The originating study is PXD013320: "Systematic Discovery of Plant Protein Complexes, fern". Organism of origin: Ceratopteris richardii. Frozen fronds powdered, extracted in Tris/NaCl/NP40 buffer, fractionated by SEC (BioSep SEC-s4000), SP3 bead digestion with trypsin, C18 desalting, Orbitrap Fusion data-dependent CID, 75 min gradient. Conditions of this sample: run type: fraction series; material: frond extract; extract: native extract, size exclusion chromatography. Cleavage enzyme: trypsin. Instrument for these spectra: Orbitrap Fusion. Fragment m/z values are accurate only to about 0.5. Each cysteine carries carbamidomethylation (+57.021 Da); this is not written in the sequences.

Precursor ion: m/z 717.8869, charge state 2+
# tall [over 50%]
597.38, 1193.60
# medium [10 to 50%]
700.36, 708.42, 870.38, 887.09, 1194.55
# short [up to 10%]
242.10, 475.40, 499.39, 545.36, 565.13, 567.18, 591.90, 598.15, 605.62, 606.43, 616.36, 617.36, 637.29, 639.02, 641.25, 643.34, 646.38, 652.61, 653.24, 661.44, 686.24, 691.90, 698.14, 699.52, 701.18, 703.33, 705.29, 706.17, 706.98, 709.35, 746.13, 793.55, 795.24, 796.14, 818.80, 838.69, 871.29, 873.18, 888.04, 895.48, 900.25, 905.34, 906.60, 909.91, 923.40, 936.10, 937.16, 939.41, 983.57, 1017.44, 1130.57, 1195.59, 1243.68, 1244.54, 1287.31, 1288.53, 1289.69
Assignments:
b2: 242.10
y5: 567.18
y11²⁺: 597.38
p-H2O²⁺: 708.42
y8: 870.38
y8 iso1: 871.29
b9: 939.41
y9: 983.57
y11: 1193.60
y11 iso1: 1194.55
Possible peptides:
#1 IQPIIGM(ox)VAEGYK [0.99]
Modifications: oxidation on M7 | Elemental formula: C65H107N15O19S | Theoretical neutral mass: 1433.7588 Da | Error: +0.3 ppm | Matched intensity: 47% | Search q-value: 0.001 | Organism: Ceratopteris richardii | Measured neutral mass: 1433.759 Da | Residues the ladder does not order: I1-Q2, P3-I4, G6-V8, E10-K13